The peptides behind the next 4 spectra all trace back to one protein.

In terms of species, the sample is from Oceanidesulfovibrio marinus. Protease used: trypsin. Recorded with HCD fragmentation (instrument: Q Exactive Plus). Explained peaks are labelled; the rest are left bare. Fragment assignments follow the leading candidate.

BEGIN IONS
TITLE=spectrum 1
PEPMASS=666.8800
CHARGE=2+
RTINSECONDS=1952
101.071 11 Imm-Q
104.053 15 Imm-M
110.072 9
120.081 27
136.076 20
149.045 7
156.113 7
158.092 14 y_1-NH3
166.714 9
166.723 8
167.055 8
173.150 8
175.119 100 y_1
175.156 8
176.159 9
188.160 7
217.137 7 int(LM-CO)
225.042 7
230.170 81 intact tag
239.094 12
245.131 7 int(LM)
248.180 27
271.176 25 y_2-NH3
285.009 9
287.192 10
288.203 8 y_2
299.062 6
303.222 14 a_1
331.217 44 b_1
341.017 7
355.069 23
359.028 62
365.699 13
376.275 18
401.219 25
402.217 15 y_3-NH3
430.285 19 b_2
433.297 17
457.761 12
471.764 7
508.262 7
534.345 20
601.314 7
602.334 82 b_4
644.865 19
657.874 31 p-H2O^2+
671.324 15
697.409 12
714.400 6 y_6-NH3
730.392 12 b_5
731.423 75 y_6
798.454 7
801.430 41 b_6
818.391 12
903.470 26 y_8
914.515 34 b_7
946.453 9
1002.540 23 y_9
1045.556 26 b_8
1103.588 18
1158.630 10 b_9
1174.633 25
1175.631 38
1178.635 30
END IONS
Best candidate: (tmt)-TVGDQALMLR [confident]

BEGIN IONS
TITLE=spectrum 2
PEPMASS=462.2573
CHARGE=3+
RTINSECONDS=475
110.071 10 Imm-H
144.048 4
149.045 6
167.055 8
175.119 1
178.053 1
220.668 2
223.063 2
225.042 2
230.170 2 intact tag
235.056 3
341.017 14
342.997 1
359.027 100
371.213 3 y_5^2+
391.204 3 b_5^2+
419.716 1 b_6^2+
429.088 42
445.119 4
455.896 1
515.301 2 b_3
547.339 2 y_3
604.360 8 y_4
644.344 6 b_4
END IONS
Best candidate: (tmt)-EGVEHGGNK(tmt) [confident]

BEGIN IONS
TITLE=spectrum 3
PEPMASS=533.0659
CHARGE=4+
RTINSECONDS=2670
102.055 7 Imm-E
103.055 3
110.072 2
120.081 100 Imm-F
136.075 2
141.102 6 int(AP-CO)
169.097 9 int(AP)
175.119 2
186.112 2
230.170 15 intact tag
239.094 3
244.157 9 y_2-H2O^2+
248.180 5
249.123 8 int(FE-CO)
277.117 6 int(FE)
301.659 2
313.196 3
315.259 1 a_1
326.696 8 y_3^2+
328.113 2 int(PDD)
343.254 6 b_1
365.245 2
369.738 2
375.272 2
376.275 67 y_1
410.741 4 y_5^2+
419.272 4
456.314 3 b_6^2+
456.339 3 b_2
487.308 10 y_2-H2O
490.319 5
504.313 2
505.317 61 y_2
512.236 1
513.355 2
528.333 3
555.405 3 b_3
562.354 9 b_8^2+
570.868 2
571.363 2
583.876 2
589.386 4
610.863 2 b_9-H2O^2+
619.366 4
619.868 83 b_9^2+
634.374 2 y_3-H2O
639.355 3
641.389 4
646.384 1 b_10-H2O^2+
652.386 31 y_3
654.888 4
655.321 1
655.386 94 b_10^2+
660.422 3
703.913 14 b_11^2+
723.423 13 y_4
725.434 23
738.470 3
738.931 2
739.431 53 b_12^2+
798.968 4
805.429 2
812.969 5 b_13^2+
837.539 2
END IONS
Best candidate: (tmt)-LLVTVRPDDAPAFEK(tmt) [confident]

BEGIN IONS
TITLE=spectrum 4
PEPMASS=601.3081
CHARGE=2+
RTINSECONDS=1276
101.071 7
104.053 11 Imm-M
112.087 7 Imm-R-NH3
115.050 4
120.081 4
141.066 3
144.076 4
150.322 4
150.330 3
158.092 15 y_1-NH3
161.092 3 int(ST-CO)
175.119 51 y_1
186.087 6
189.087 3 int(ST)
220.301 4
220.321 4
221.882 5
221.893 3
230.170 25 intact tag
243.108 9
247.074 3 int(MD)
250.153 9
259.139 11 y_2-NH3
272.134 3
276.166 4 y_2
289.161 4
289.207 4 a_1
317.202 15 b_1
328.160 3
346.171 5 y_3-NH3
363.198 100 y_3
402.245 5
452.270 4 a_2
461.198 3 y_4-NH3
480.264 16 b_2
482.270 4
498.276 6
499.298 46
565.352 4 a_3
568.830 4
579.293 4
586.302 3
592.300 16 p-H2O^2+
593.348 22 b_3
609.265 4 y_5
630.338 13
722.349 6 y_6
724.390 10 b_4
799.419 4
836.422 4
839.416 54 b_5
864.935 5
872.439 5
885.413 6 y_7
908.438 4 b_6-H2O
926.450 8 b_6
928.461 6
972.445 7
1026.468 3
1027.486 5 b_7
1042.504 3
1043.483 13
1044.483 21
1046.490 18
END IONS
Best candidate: (tmt)-SYIMDSTR [confident]

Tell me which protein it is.
Phosphoribosylformylglycinamidine synthase subunit PurL (purL, A0ABX6NF98).

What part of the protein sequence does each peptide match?
SYIMDSTR (278-285), EGVEHGGNK (389-397), TVGDQALMLR (635-644), LLVTVRPDDAPAFEK (940-954).

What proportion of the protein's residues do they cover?
Coverage: 42 of 1000 residues, 4%.